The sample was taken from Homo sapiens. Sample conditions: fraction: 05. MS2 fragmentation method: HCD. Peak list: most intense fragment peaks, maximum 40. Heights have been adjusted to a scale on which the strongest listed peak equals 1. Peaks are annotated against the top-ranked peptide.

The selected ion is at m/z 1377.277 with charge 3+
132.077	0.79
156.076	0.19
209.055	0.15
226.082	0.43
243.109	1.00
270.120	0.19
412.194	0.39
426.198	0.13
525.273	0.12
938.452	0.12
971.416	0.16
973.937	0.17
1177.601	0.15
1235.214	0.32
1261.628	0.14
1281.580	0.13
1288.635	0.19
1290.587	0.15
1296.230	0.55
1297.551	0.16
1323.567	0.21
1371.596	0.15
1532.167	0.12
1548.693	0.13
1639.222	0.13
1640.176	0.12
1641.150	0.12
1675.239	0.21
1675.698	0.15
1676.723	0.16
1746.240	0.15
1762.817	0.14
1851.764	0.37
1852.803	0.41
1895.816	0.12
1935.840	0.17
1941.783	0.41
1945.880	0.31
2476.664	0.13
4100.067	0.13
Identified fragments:
156.08 → y_1
226.08 → b_2-NH3
243.11 → b_2
270.12 → y_3
412.19 → y_5
426.20 → int. PDAAA
525.27 → y_6
971.42 → y_18^2
1297.55 → b_13
1371.60 → precursor-NH3^3
1532.17 → y_29^2
1675.24 → y_32^2
1895.82 → y_37^2
1935.84 → y_38-NH3^2
Interpretation: NQPSPDAAASQTQ[Deamidated]TSPAHPSVDPC[Carbamidomethyl]TEESEEQQAQLAAGGH
How sure: 0.35
Next best: NQPSPDAAASQTQTSPAHPSVDPC[Carbamidomethyl]TEESEEQ[Deamidated]QAQLAAGGH (0.15); NQPSPDAAASQTQTSPAHPSVDPC[Carbamidomethyl]TEESEEQQ[Deamidated]AQLAAGGH (0.15); NQPSPDAAASQTQTSPAHPSVDPC[Carbamidomethyl]TEESEEQQAQ[Deamidated]LAAGGH (0.10)
Localization is not certain.